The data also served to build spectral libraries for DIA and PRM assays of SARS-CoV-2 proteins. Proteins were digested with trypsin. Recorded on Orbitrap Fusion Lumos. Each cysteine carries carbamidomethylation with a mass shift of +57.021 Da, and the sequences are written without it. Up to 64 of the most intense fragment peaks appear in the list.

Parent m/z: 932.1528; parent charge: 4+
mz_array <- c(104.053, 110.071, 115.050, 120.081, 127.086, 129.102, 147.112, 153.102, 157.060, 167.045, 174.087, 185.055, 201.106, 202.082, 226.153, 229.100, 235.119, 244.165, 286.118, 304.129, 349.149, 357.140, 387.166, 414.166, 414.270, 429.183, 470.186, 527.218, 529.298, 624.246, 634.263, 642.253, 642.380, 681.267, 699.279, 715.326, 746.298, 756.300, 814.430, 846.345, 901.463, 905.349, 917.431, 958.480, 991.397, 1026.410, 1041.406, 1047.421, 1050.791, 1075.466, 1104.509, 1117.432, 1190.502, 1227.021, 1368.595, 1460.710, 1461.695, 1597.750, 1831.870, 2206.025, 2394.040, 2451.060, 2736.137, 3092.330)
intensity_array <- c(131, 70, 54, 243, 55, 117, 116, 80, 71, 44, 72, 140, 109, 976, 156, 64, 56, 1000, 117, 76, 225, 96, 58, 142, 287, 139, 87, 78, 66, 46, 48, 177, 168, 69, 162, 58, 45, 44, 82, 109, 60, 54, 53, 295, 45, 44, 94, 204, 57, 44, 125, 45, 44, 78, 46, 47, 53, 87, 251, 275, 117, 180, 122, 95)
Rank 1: SNFPMGPGSDGPMGGMGGMEPHHMNGSLGSGDIDGLPK
Probability correct: 0.99
Alternative assignments: nothing close
PTMs: none
Molecular formula: C154H237N45O53S5
Theoretical neutral mass: 3724.5837 Da
Mass error: -0.4 ppm
Matched intensity: 70%
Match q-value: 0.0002
Residues the ladder does not order: S1-N2, P4-G6, P7-D10, P12-M13, G15-M16, G17-E20, P21-H22, M24-L28, G31-D32, G35-L36
Matched peaks: 244.165 -> y(2)+ | 202.082 -> b(2)+ | 958.480 -> y(10)+ | 414.270 -> y(4)+ | 2206.025 -> y(22)+ | 1831.870 -> y(18)+ | 120.081 -> F immonium | 349.149 -> b(3)+ | 1047.421 -> b(11)+ | 2451.060 -> y(25)+ | 642.380 -> y(6)+ | 226.153 -> y(2)-H2O+ | 185.055 -> b(2)-NH3+ | 104.053 -> M immonium | 129.102 -> y(1)-H2O+ | 2394.040 -> y(24)+ | 147.112 -> y(1)+ | 201.106 -> internal-PM-CO | 357.140 -> internal-PGSD | 3092.330 -> y(32)+ | 1597.750 -> y(16)+ | 814.430 -> y(8)+ | 174.087 -> a(2)+ | 110.071 -> H immonium | 529.298 -> y(5)+ | 229.100 -> internal-PM | 901.463 -> y(9)+ | 235.119 -> internal-PH | 115.050 -> internal-GG | 634.263 -> b(6)+ | 1460.710 -> y(15)+ | 1368.595 -> y(28)++